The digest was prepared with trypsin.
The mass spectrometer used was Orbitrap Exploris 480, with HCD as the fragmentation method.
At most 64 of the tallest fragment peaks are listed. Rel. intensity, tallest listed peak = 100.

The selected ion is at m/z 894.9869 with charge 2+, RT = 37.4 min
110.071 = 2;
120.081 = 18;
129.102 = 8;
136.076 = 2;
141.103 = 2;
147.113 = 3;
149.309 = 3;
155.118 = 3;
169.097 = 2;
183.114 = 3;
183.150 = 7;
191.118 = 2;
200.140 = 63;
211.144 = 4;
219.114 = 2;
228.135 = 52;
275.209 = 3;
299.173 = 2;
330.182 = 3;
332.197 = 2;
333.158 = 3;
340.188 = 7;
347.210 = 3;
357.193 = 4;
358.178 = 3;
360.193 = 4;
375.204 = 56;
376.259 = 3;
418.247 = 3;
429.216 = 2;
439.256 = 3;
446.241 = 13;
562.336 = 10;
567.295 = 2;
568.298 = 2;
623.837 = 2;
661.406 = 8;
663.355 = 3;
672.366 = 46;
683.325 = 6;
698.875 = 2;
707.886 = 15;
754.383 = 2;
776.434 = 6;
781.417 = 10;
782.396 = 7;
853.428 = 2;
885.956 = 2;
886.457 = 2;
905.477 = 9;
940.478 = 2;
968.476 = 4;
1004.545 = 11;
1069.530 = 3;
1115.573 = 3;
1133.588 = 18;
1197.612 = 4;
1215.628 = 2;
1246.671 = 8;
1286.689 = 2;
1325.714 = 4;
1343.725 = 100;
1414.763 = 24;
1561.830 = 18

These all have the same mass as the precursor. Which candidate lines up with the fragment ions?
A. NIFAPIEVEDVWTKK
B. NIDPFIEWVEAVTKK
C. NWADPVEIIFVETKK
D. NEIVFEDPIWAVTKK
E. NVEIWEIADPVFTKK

Answer: A
The b and y ions that match come to 21 for A, 6 for B, 4 for C, 3 for D and 3 for E.

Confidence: secure, 99%
Assignments:
ion	m/z
immonium F	120.081
y1-18	129.102
int AP-28	141.103
y1	147.113
int AP	169.097
int PI-28	183.150
int FA-28	191.118
a2	200.140
int PI	211.144
int FA	219.114
b2	228.135
y2	275.209
int IFA	332.197
int PIE	340.188
a3	347.210
b3-18	357.193
b3-17	358.178
b3	375.204
y3	376.259
a4	418.247
b4-17	429.216
int PIEV	439.256
b4	446.241
y4	562.336
y9(2+)	567.295
int PIEVE	568.298
y10(2+)	623.837
y5	661.406
y11-18(2+)	663.355
y11(2+)	672.366
int PIEVED	683.325
y12-18(2+)	698.875
y12(2+)	707.886
y6	776.434
y13(2+)	781.417
y7	905.477
y8	1004.545
y9-18	1115.573
y9	1133.588
y10	1246.671
y11-18	1325.714
y11	1343.725
y12	1414.763
y13	1561.830